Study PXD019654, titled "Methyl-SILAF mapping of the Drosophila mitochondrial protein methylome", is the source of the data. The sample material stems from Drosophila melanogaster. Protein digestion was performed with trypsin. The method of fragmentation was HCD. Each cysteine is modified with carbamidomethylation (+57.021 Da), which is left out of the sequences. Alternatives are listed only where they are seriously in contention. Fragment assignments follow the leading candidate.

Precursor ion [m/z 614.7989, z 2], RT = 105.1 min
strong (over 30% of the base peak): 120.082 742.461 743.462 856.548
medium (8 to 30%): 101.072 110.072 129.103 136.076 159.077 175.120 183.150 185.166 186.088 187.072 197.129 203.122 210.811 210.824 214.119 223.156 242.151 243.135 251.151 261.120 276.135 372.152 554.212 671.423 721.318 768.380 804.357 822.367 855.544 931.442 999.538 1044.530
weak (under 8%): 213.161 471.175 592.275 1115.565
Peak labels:
- 251.151: b_2
- 592.275: b_5
- 721.318: b_6
- 822.367: b_7
- 242.151: y_2-H2O
- 243.135: y_2-NH3
- 804.357: b_7-H2O
- 223.156: a_2
- 471.175: internal PEDE
- 101.072: Q immonium
- 110.072: H immonium
- 120.082: F immonium
Plausible peptides:
1. HLPEDETFQL, 75%